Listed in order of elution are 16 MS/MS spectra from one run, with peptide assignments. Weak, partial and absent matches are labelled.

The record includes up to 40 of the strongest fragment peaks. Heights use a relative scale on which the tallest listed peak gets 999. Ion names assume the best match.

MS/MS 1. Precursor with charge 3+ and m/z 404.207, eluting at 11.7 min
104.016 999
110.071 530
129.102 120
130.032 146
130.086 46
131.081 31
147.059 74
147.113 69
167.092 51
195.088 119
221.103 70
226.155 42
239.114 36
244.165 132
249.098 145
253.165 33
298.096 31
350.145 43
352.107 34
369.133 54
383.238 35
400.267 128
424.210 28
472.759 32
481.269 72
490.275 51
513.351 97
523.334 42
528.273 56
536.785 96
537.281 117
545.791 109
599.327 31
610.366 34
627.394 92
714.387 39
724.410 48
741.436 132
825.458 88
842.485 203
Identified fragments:
110.07 → immonium H
129.10 → y1-H2O
130.09 → y1-NH3
147.06 → a1
147.11 → y1
167.09 → GH-CO internal
195.09 → GH internal
221.10 → HT-H2O internal
226.16 → y2-H2O
239.11 → HT internal
244.17 → y2
369.13 → b3
383.24 → y3-NH3
400.27 → y3
481.27 → y8-H2O++
490.28 → y8++
513.35 → y4
610.37 → y5-NH3
627.39 → y5
724.41 → y6-NH3
741.44 → y6
825.46 → y7-NH3
842.49 → y7
Call: C[Propionamide]GHTNNLRPK
Match confidence: likely, 75%
Could also be: something unlisted - long shot, 25%

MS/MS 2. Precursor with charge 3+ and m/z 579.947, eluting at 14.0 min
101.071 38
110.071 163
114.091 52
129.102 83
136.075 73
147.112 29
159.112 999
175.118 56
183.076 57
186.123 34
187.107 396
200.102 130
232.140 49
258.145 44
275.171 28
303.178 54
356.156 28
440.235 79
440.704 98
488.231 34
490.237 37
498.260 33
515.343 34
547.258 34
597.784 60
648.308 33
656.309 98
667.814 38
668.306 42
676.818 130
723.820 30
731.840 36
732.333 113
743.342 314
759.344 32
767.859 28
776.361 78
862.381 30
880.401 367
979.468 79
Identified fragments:
101.07 → immonium Q
110.07 → immonium H
159.11 → a2
175.12 → y1
187.11 → b2
200.10 → AQ internal
232.14 → y2
258.15 → b3
303.18 → y3
440.24 → y4
440.70 → y8++
490.24 → y9++
547.26 → y10++
597.78 → y11++
648.31 → y12++
656.31 → y6
667.81 → y13-H2O++
668.31 → y13-NH3++
676.82 → y13++
731.84 → y14-H2O++
732.33 → y14-NH3++
743.34 → y7
767.86 → y15-NH3++
776.36 → y15++
880.40 → y8
979.47 → y9
Call: SVAQGTTNVHSSEHAGR
Match confidence: near certain, 99%

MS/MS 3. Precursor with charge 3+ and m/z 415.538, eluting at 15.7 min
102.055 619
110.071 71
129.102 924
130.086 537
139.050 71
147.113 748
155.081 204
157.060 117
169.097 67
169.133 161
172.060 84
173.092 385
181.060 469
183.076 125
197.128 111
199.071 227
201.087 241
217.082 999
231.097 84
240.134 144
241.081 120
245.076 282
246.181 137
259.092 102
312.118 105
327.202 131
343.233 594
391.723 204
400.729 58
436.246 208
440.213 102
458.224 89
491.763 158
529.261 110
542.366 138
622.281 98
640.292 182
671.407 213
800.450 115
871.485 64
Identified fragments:
102.06 → immonium E
129.10 → y1-H2O
130.09 → y1-NH3
147.11 → y1
169.10 → AP internal
169.13 → PV-CO internal
173.09 → EA-CO internal
183.08 → EA-H2O internal
197.13 → PV internal
201.09 → EA internal
217.08 → a2
231.10 → EE-CO internal
241.08 → EE-H2O internal
245.08 → b2
246.18 → y2
259.09 → EE internal
327.20 → y6-H2O++
343.23 → y3
391.72 → y7-H2O++
400.73 → y7++
436.25 → y8++
458.22 → AEEK internal
491.76 → y9-H2O++
542.37 → y5
671.41 → y6
800.45 → y7
871.49 → y8
Call: DEEAEEKAPVK
Match confidence: near certain, 99%

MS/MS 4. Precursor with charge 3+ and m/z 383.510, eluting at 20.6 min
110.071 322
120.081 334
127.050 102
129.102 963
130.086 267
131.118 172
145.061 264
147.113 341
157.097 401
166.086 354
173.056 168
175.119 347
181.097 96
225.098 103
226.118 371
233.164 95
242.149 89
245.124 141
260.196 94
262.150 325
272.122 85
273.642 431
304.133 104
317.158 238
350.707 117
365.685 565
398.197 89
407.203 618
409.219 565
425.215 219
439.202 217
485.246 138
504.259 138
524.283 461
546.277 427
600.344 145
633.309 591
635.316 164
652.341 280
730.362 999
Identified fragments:
110.07 → immonium H
120.08 → immonium F
129.10 → GV-CO internal
145.06 → a2
157.10 → GV internal
173.06 → b2
175.12 → y1
225.10 → SH internal
245.12 → y2-NH3
262.15 → y2
272.12 → b3
273.64 → y4++
304.13 → GVM[Oxidation] internal
317.16 → y5++
365.69 → y6++
407.20 → y7-CH4SO++
409.22 → y3
439.20 → y7++
546.28 → y4
633.31 → y5
730.36 → y6
Call: N[Deamidated]GVM[Oxidation]PSHFSR
Match confidence: near certain, 98%

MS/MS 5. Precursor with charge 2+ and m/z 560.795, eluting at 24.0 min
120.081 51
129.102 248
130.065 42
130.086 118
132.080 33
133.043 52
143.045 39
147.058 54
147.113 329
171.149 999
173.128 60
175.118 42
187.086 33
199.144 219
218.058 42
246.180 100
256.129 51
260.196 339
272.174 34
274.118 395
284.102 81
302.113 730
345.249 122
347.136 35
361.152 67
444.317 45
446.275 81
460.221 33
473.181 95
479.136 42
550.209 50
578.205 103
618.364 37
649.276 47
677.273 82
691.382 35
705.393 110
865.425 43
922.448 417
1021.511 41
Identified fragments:
129.10 → y1-H2O
130.09 → y1-NH3
133.04 → immonium C(cam)
147.11 → y1
171.15 → a2
199.14 → b2
218.06 → GC[Carbamidomethyl] internal
246.18 → y2
345.25 → y3
361.15 → SC[Propionamide]V internal
444.32 → y4
460.22 → SC[Propionamide]VV internal
479.14 → GC[Carbamidomethyl]SC[Propionamide] internal
618.36 → y5
649.28 → a6
677.27 → b6
705.39 → y6
865.43 → y7
922.45 → y8
1021.51 → y9
Call: VVGC[Carbamidomethyl]SC[Propionamide]VVVK
Match confidence: very likely, 90%

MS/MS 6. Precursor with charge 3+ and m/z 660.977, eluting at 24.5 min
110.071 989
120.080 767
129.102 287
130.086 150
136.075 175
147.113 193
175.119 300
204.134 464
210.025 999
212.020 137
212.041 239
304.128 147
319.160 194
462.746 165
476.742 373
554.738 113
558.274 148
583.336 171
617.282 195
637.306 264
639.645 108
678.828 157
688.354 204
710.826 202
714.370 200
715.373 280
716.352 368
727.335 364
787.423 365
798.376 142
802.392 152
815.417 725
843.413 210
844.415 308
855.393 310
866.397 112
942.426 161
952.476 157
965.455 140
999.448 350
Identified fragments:
110.07 → immonium H
129.10 → y1-H2O
130.09 → y1-NH3
136.08 → immonium Y
147.11 → y1
204.13 → y2
319.16 → y3
476.74 → b8++
558.27 → b9++
617.28 → b5
637.31 → b11++
639.65 → parent-CH4SO+++
688.35 → a6
710.83 → b12++
716.35 → b6
787.42 → a7
802.39 → y8-CH4SO
815.42 → b7
866.40 → y8
952.48 → b8
965.46 → y9-CH4SO
Call: RGQTC[Propionamide]VVHYTGM[Oxidation]LEDGK
Match confidence: likely, 70%
Could also be: something unlisted - long shot, 30%

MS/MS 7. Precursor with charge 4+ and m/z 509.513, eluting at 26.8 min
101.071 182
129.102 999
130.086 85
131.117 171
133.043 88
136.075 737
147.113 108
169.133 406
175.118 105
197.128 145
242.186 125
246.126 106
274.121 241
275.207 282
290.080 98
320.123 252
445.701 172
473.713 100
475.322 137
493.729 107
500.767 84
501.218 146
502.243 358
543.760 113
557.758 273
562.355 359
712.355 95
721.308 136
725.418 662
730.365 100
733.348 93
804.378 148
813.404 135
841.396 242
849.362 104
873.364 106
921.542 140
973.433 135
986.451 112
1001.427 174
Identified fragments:
101.07 → immonium Q
129.10 → y1-H2O
130.09 → y1-NH3
133.04 → immonium C(cam)
136.08 → immonium Y
147.11 → y1
169.13 → PV-CO internal
197.13 → PV internal
242.19 → LK internal
246.13 → a2
274.12 → b2
275.21 → y2
290.08 → C[Carbamidomethyl]E internal
475.32 → y4
493.73 → b8++
557.76 → b9++
562.36 → y5
725.42 → y6
921.54 → y8
986.45 → b8
Call: IC[Carbamidomethyl]EVRPC[Propionamide]GQPVYSSLKK
Match confidence: likely, 65%
Could also be: something unlisted - long shot, 35%

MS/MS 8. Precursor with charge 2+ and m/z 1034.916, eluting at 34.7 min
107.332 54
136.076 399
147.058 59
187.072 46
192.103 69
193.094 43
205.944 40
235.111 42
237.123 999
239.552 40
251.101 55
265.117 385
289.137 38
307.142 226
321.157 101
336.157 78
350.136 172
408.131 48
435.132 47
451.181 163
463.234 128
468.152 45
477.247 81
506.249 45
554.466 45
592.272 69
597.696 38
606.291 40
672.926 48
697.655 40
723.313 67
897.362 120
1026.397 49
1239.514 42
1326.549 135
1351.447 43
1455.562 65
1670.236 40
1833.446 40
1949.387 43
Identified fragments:
136.08 → immonium Y
187.07 → AD internal
237.12 → a2
265.12 → b2
307.14 → y2
336.16 → b3
350.14 → YAD internal
435.13 → EC[Propionamide]M internal
451.18 → b4
463.23 → y4
592.27 → y5
723.31 → y6
897.36 → y7
1026.40 → y8
1239.51 → y10
1326.55 → y11
Call: TYADYESVNEC[Propionamide]MEGVC[Carbamidomethyl]K
Match confidence: very likely, 90%

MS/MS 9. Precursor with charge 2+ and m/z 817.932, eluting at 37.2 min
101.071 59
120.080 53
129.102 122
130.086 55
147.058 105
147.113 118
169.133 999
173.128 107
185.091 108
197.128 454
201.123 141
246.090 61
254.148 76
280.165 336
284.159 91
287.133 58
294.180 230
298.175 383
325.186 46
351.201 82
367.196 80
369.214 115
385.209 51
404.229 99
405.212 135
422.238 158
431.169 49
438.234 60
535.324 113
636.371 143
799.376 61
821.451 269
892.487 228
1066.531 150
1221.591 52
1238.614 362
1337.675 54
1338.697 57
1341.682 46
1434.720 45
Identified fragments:
101.07 → immonium Q
120.08 → immonium F
129.10 → y1-H2O
130.09 → y1-NH3
147.11 → y1
169.13 → PV-CO internal
173.13 → a2
185.09 → SP internal
197.13 → PV internal
201.12 → b2
246.09 → AC[Propionamide] internal
280.17 → b3-H2O
284.16 → SPV internal
287.13 → GQT internal
294.18 → y2
298.18 → b3
369.21 → PVTA internal
385.21 → SPVT internal
404.23 → y3-H2O
405.21 → y3-NH3
422.24 → y3
431.17 → C[Propionamide]AGQ internal
438.23 → y8-NH3++
535.32 → y4
636.37 → y5
821.45 → y7
892.49 → y8
1066.53 → y9
1221.59 → y11-NH3
1238.61 → y11
1337.68 → y12
1341.68 → b13
1434.72 → y13
Call: LSPVTAC[Propionamide]AGQTLQFK
Match confidence: likely, 70%
Could also be: something unlisted - long shot, 30%

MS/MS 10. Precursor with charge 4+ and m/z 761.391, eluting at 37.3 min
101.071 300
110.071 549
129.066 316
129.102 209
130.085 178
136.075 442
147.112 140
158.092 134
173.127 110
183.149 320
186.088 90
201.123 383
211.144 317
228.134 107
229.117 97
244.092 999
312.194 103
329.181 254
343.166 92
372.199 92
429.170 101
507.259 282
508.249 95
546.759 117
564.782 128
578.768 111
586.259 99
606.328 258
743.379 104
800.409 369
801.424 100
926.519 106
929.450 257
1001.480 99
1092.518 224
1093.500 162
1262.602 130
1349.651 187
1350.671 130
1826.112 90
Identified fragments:
101.07 → a2
110.07 → immonium H
129.07 → b2
129.10 → y1-H2O
130.09 → y1-NH3
136.08 → immonium Y
147.11 → y1
158.09 → NA-CO internal
173.13 → LS-CO internal
183.15 → PL-CO internal
186.09 → NA internal
201.12 → LS internal
211.14 → PL internal
228.13 → IN internal
229.12 → DI internal
244.09 → b3
312.19 → ITP internal
372.20 → y6++
507.26 → y4
546.76 → y9++
606.33 → y5
743.38 → y6
800.41 → y7
929.45 → y8
1001.48 → b10-H2O
1092.52 → y9
1262.60 → y11
1349.65 → y12
Call: GADINAPDKHHITPLLSAVYEGHVSC[Propionamide]VK
Match confidence: toss-up, 40%
Could also be: something unlisted - toss-up, 60%

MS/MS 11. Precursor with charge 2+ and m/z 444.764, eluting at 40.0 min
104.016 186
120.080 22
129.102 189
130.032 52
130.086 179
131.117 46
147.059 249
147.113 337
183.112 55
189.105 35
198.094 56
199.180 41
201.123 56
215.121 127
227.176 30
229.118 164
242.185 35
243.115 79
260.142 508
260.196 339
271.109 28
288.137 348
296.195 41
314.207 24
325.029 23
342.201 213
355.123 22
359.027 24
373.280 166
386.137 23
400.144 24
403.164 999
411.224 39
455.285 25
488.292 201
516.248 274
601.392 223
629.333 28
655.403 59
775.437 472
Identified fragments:
129.10 → y1-H2O
130.09 → y1-NH3
147.11 → y1
199.18 → IL-CO internal
201.12 → LD-CO internal
227.18 → IL internal
229.12 → LD internal
242.19 → y2-H2O
260.14 → a2
260.20 → y2
288.14 → b2
342.20 → LDI internal
373.28 → y3
403.16 → C[Propionamide]LD internal
455.29 → LDIL internal
516.25 → b4
601.39 → y5
629.33 → b5
775.44 → y6
Call: IC[Propionamide]LDILK
Match confidence: very likely, 90%

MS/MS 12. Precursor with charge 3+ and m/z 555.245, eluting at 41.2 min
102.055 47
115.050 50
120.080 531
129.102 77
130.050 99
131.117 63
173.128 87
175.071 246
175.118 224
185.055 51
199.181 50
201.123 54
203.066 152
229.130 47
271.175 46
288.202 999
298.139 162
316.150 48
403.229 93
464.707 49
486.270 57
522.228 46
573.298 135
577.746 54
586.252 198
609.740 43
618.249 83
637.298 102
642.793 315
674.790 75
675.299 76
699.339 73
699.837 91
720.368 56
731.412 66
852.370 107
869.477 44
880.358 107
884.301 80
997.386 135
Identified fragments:
120.08 → immonium F
173.13 → SL-CO internal
175.07 → a2
175.12 → y1
185.06 → b2-H2O
201.12 → SL internal
203.07 → b2
271.18 → y2-NH3
288.20 → y2
298.14 → b3-H2O
316.15 → b3
403.23 → y3
573.30 → y5-CH4SO
586.25 → y10-CH4SO++
609.74 → y10-NH3++
618.25 → y10++
637.30 → y5
642.79 → y11-CH4SO++
674.79 → y11++
720.37 → y6-CH4SO
852.37 → a8
880.36 → b8
Call: DSLLQDGEFSM[Oxidation]DLR + a sodium ion in place of a proton (+21.982 Da) (site open)
Match confidence: very likely, 90%

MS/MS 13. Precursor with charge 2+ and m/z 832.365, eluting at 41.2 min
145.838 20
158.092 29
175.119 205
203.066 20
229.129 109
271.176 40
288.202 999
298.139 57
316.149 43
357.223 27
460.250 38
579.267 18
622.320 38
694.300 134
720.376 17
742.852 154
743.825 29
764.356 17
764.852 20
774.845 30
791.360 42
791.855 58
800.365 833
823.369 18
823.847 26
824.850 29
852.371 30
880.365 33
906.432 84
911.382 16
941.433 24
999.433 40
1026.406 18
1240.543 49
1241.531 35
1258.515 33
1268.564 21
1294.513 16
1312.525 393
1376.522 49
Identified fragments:
158.09 → y1-NH3
175.12 → y1
203.07 → b2
271.18 → y2-NH3
288.20 → y2
298.14 → b3-H2O
316.15 → b3
694.30 → b6
742.85 → y13-CH4SO++
774.85 → y13++
800.37 → parent-CH4SO++
823.85 → parent-NH3++
852.37 → a8
880.37 → b8
906.43 → y8-CH4SO
1312.53 → b12-CH4SO
1376.52 → b12
Call: DSLLQDGEFSM[Oxidation]DLR with a sodium ion in place of a proton (+21.982 Da); the site is not settled
Match confidence: very likely, 90%

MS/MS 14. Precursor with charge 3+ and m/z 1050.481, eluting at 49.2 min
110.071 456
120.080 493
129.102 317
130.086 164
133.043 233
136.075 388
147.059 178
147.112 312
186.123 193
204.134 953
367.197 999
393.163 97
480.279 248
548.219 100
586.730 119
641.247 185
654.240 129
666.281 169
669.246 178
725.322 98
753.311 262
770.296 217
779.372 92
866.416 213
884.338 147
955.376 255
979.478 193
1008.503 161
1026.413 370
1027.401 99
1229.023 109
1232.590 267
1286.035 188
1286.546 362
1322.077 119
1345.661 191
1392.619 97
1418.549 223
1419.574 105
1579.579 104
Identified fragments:
110.07 → immonium H
120.08 → immonium F
129.10 → y1-H2O
130.09 → y1-NH3
133.04 → immonium C(cam)
136.08 → immonium Y
147.11 → y1
186.12 → y2-H2O
204.13 → y2
367.20 → y3
480.28 → y4
641.25 → a6
669.25 → b6
770.30 → b7
884.34 → b8
955.38 → b9
1008.50 → y9
1026.41 → b10
1229.02 → b22++
1232.59 → y11
1286.04 → b23++
1286.55 → b23++ isotope
1345.66 → y12
1418.55 → b13
Call: ASEEDHTNAAC[Propionamide]FAC[Carbamidomethyl]ILLSHGEENVIYGK
Match confidence: likely, 70%
Could also be: something unlisted - long shot, 30%

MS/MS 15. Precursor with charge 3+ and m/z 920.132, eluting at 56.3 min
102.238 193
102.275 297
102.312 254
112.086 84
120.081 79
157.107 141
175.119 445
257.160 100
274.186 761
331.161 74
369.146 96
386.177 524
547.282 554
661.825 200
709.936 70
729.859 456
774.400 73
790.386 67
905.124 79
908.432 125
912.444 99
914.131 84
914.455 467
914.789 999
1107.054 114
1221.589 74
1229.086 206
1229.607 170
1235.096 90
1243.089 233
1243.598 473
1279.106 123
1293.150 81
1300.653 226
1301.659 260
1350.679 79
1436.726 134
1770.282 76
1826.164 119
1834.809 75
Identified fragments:
112.09 → immonium R-NH3
120.08 → immonium F
157.11 → y1-H2O
175.12 → y1
257.16 → y2-NH3
274.19 → y2
331.16 → b5++
369.15 → b3-NH3
386.18 → b3
547.28 → y5
729.86 → y13++
774.40 → b6
914.13 → parent-H2O+++
914.46 → parent-NH3+++
914.79 → parent-NH3+++ isotope
1221.59 → y11-NH3
1243.09 → b22++
1243.60 → b22++ isotope
1293.15 → y23-NH3++
1300.65 → b11
1301.66 → y23++
Call: RNDFQLIGIQDGYLSLLQDSGEVR with a sodium ion in place of a proton (+21.982 Da) (unlocalised)
Match confidence: toss-up, 40%
Could also be: something unlisted - toss-up, 60%

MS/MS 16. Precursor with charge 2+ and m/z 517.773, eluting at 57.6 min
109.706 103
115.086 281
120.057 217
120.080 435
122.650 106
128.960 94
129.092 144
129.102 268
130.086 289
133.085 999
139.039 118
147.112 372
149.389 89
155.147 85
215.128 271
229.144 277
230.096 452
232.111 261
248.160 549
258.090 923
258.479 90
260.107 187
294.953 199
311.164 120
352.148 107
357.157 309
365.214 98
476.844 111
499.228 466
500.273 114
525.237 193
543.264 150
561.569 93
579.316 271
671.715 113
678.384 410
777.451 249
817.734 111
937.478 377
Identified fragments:
129.10 → y1-H2O
130.09 → y1-NH3
147.11 → y1
230.10 → a2
232.11 → C[Carbamidomethyl]V-CO internal
248.16 → y2
258.09 → b2
260.11 → C[Carbamidomethyl]V internal
357.16 → b3
579.32 → y5
678.38 → y6
777.45 → y7
937.48 → y8
Call: PC[Carbamidomethyl]VVSMLTK
Match confidence: near certain, 99%

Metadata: Species: Homo sapiens. Protease: trypsin. Which instrument and fragmentation? LTQ Orbitrap Velos and HCD.